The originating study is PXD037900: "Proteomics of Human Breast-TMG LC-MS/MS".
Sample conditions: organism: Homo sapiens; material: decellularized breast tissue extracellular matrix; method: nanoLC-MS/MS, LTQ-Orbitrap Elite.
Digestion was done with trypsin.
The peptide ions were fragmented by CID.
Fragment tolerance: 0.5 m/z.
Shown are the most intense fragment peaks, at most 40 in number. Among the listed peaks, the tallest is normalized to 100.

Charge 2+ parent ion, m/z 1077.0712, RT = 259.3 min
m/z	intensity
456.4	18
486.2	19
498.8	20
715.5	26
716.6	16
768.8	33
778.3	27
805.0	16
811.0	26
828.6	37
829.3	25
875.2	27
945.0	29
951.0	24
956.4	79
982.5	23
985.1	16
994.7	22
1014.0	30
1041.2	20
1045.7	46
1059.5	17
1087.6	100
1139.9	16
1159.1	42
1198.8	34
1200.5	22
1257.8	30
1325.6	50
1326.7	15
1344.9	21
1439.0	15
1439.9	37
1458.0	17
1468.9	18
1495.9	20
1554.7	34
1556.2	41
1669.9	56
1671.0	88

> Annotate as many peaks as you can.
715.5	y6
828.6	y7
956.4	y9
1087.6	y10
1200.5	y11
1257.8	y12
1344.9	y13
1458.0	y14
1554.7	y15
778.3	y15^2
1669.9	y16
985.1	y18^2
1325.6	b13
1439.0	b14
1495.9	b15
456.4	a4
716.6	y6+i
1326.7	b13+i

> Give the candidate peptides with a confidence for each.
IAWIDPLSGLMGALGQNQLR (confidence 90%)

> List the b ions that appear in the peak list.
b13, b14 and b15.